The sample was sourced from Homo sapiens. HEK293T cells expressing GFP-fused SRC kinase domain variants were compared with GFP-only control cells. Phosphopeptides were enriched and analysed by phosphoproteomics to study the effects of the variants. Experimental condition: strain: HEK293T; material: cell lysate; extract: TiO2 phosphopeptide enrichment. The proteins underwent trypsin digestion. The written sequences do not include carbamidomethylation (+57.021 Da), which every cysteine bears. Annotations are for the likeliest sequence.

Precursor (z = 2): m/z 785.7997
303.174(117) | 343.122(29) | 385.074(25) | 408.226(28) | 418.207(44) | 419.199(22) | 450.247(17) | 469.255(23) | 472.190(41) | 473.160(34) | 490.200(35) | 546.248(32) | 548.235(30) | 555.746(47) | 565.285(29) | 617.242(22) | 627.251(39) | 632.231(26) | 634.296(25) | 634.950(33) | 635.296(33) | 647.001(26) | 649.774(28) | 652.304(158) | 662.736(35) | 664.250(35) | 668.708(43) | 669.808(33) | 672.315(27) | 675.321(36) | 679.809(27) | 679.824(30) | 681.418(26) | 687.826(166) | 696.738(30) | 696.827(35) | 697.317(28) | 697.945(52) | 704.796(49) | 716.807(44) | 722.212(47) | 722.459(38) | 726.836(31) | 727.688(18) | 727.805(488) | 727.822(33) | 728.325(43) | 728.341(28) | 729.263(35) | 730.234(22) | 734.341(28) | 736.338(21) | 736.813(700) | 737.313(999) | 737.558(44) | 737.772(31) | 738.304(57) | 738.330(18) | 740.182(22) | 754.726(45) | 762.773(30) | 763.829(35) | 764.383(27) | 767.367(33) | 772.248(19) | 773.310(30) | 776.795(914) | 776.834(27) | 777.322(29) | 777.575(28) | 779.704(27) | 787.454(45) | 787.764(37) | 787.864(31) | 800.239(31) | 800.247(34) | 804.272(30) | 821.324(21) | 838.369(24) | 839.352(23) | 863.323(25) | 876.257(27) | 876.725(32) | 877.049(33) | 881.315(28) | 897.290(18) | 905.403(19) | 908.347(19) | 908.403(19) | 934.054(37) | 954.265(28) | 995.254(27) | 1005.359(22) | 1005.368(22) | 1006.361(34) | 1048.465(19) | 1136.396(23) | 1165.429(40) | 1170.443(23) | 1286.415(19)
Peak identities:
- 303.174: y2 +QR
- 418.207: y3 +D
- 652.304: y5 +SF
- 838.369: y7 +AD
- 1005.368: y8 +S(ph)
- 804.272: b6
- 634.296: y5-H2O
- 821.324: b7-H3PO4
- 908.347: b8-H3PO4
- 1170.443: b10-H3PO4
- 736.813: p-H3PO4 2+
- 776.795: p-H2O 2+
- 737.313: p-H3PO4 2+ iso1
Top candidate: ERS(ph)IS(ph)ADSFDQR
P(correct): 99%
Mods: phosphorylation on S3 and phosphorylation on S5 | Formula: C57H93N19O29P2 | Calculated monoisotopic mass: 1569.5862 Da | Mass error: -0.8 ppm | Explained intensity: 49% | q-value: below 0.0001 | From protein: B-cell CLL/lymphoma 9 protein (BCL9, O00512) | Location: 100-111 | Protein's organism: Homo sapiens